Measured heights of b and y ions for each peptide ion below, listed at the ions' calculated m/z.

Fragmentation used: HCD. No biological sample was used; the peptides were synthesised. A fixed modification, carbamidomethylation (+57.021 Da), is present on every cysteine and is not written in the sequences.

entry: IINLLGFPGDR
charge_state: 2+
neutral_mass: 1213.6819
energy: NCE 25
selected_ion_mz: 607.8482
mass: [175.1190,227.1754,290.1459,341.2183,347.1674,381.2007,437.7427,444.2201,454.3024,494.7642,551.3062,567.3865,591.2885,624.4079,648.3100,761.3940,771.4763,874.4781,988.5211,1101.6051]
abundance: [0.03,0.18,0.01,0.47,0.01,0.01,0.01,0.23,0.40,0.03,0.01,0.11,0.13,0.03,1.00,0.48,0.02,0.12,0.36,0.01]
ann: ["y1","b2","y2","b3","y3","y7^2","y8^2","y4","b4","y9^2","y10^2","b5","y5","b6","y6","y7","b7","y8","y9","y10"]

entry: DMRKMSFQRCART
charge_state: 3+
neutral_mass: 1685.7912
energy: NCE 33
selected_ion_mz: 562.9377
mass: [120.0655,347.2037,403.1758,507.2344,513.2509,578.7711,642.8186]
abundance: [1.00,0.10,0.20,0.32,0.55,0.53,0.97]
ann: ["y1","y3","b3","y4","y8^2","y9^2","y10^2"]

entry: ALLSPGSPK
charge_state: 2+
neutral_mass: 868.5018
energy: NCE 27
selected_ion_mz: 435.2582
mass: [147.1128,185.1284,243.1396,244.1656,286.6556,298.2125,331.1976,343.1976,385.2445,388.2191,399.7396,485.2718,572.3038,685.3879,798.4720]
abundance: [0.01,0.47,0.11,0.12,0.01,0.09,0.02,0.02,0.04,0.02,0.02,0.54,0.66,1.00,0.02]
ann: ["y1","b2","y5^2","y2","y6^2","b3","y3","y7^2","b4","y4","y8^2","y5","y6","y7","y8"]

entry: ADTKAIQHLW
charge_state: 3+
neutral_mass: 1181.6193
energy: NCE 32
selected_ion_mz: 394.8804
mass: [187.0713,205.0972,318.1812,416.2140,433.2299,448.2610,455.2401,487.2511,498.7849,583.2987,696.3828,767.4199,895.5148]
abundance: [0.28,1.00,0.56,0.50,0.13,0.23,0.67,0.16,0.13,0.22,0.18,0.59,0.13]
ann: ["b2","y1","y2","b4","b8^2","y7^2","y3","b5","y8^2","y4","y5","y6","y7"]

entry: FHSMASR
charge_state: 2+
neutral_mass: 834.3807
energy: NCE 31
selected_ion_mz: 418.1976
mass: [175.1190,262.1510,285.1346,333.1881,344.6634,372.1666,464.2286,551.2606,688.3195]
abundance: [0.08,0.01,0.48,0.05,0.41,0.02,0.18,1.00,0.04]
ann: ["y1","y2","b2","y3","y6^2","b3","y4","y5","y6"]

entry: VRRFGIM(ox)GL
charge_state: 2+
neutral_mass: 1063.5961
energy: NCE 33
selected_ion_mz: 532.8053
mass: [132.1019,189.1234,256.1768,308.6875,336.1588,365.2296,412.2779,438.7473,467.2580,616.3678,653.3327,809.4338]
abundance: [0.52,1.00,0.09,0.13,0.53,0.12,0.24,0.21,0.34,0.06,0.06,0.18]
ann: ["y1","y2","b2","b5^2","y3","b6^2","b3","b7^2","b8^2","b5","y6","y7"]

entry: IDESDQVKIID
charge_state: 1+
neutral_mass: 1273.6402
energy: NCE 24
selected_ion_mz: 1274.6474
mass: [488.3079,688.2784,715.4349,787.3469,915.4418,1028.5259,1046.5364,1141.6100]
abundance: [0.24,0.08,0.07,0.30,0.20,1.00,0.15,0.81]
ann: ["y4","b6","y6","b7","b8","b9","y9","b10"]

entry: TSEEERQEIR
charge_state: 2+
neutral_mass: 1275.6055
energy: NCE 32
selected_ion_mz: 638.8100
mass: [175.1190,189.0870,288.2030,351.2063,415.7276,480.2489,545.3042,989.4171,1102.5011]
abundance: [0.99,0.23,0.92,0.51,0.81,0.75,0.32,1.00,0.55]
ann: ["y1","b2","y2","y5^2","y6^2","y7^2","y4","b8","b9"]

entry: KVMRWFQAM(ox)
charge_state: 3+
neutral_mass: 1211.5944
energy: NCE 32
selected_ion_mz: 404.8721
mass: [166.0532,237.0903,351.1994,424.7336,488.7629,515.3123,524.2815,701.3915,976.5186]
abundance: [1.00,0.17,0.03,0.38,0.09,0.09,0.04,0.08,0.06]
ann: ["y1","y2","b5^2","b6^2","b7^2","b4","b8^2","b5","b7"]

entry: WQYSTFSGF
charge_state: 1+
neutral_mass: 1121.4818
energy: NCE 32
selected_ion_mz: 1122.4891
mass: [166.0863,223.1077,310.1397,315.1452,457.2082,478.2085,558.2559,565.2405,666.2882,808.3512,813.3566]
abundance: [0.07,0.07,0.12,1.00,0.06,0.20,0.04,0.04,0.02,0.02,0.02]
ann: ["y1","y2","y3","b2","y4","b3","y5","b4","b5","y7","b6"]